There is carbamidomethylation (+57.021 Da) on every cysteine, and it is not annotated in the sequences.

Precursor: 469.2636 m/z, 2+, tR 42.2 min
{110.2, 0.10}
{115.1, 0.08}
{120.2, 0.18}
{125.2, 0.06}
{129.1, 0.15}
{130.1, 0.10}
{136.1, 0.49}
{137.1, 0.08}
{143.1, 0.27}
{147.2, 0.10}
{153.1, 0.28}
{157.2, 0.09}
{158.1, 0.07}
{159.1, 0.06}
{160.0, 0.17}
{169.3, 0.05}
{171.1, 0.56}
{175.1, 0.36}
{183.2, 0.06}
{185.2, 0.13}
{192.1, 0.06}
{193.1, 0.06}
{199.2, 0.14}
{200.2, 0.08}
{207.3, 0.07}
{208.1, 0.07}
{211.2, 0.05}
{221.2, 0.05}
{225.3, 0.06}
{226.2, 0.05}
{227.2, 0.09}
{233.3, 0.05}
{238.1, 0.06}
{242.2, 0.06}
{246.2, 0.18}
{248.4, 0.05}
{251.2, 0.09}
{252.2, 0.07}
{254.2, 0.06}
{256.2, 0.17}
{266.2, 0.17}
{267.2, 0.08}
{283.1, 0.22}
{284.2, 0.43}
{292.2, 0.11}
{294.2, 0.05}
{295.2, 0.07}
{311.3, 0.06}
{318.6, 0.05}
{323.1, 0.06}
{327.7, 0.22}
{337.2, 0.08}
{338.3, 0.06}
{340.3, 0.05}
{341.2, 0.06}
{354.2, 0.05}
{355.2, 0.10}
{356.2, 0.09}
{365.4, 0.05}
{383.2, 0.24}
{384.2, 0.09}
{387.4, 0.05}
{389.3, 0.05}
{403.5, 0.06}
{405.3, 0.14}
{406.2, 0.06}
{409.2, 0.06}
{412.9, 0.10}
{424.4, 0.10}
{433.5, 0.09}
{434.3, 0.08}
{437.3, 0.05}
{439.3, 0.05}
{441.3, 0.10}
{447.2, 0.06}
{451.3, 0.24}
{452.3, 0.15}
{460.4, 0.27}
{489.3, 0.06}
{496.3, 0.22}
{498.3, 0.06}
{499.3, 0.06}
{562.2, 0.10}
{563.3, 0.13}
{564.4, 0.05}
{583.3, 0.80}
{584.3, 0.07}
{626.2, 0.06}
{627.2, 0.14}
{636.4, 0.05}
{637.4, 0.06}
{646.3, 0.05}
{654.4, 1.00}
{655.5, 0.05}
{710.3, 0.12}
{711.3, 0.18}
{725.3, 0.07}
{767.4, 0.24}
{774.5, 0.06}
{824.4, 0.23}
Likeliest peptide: (ac)-AGLASLHAR
How sure: favoured, 80%
Neutral mass: 936.513 Da
Assignments: imm H = 110.2; a2 = 143.1; b2-H2O = 153.1; b2 = 171.1; y1 = 175.1; y2 = 246.2; a3 = 256.2; b3-H2O = 266.2; b3 = 284.2; y5++ = 292.2; y6++ = 327.7; b4-H2O = 337.2; b4 = 355.2; y3 = 383.2; y8++ = 412.9; prec-H2O++ = 460.4; y4 = 496.3; y5 = 583.3; y5 isotope = 584.3; y6-H2O = 636.4; y6 = 654.4; y6 isotope = 655.5; y7 = 767.4; y8 = 824.4

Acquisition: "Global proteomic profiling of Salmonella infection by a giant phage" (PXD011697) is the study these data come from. Experimental condition: organism: Salmonella enterica serovar Typhimurium; material: cells; medium: M9CA medium with glucose. Enzyme: trypsin. For these measurements the instrument was Orbitrap Fusion Lumos. Fragment m/z values are accurate only to about 0.5.